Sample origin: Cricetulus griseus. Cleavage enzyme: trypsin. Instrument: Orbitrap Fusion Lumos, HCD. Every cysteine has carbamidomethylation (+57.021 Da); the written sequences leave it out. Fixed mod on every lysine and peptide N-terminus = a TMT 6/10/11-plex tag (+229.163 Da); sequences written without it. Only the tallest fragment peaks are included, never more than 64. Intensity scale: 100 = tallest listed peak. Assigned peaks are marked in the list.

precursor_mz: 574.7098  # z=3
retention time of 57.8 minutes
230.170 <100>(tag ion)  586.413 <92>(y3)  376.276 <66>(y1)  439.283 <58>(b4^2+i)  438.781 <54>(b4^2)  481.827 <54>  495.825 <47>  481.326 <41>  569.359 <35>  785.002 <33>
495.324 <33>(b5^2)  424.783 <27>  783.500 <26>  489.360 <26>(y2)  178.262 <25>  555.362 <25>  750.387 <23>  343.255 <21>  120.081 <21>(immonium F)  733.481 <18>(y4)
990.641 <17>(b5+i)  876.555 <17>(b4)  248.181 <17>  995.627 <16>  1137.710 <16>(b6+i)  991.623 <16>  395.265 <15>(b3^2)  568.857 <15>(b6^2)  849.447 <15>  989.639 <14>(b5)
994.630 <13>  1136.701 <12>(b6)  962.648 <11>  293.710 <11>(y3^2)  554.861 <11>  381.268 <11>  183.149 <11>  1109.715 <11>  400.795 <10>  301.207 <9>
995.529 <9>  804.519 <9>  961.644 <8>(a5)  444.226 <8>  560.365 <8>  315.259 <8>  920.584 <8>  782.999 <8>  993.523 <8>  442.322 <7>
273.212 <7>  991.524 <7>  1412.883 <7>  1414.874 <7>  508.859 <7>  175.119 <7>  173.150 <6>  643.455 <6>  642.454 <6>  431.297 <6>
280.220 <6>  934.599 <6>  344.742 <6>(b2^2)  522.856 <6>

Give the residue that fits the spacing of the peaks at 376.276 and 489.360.
The gap equals 113.084 and corresponds to leucine or isoleucine (L/I), which has a residue mass of 113.084.

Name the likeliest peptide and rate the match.
KTTSLFPIK (firm)

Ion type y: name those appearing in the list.
y1, y2, y3 and y4.

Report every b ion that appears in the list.
b2, b3, b4, b5 and b6.

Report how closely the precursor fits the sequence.
+0.9 ppm, based on a calculated m/z of 574.7093.

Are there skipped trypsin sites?
The sequence shows 1: after K1.